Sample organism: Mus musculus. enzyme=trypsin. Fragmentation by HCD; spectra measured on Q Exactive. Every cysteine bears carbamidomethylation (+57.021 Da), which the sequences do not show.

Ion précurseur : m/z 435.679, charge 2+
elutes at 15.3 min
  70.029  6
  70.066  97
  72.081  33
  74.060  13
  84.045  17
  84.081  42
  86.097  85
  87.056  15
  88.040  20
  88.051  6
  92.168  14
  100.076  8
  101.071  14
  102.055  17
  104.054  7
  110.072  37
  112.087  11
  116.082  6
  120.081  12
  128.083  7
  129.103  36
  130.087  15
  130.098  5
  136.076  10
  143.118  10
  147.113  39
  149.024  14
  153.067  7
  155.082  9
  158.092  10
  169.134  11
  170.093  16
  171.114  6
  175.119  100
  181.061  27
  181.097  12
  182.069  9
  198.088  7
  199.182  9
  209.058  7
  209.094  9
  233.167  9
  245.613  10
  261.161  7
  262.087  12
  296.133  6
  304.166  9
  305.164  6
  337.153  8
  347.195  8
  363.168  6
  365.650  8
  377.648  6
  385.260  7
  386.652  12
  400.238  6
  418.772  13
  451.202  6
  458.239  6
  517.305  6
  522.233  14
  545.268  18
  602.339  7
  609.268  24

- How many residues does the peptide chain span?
  7 residues long.

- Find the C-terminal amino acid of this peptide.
  Arginine, i.e. R.

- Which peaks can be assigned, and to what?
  [(175.119, "y(1)"), (609.268, "y(5)"), (545.268, "y(5)-64"), (84.045, "Imm-E-18"), (102.055, "Imm-E"), (87.056, "a(1)"), (522.233, "y(4)"), (262.087, "b(2)"), (112.087, "Imm-R-17"), (158.092, "y(1)-17"), (304.166, "y(2)"), (104.054, "Imm-M"), (198.088, "b(2)-64"), (458.239, "y(4)-64"), (451.202, "y(3)"), (296.133, "y(5)-18^2")]

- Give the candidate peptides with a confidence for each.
  NM[+15.9949]SAM[+15.9949]ER [0.99]

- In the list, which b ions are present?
  b2.

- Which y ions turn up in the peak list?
  y1, y2, y3, y4 and y5.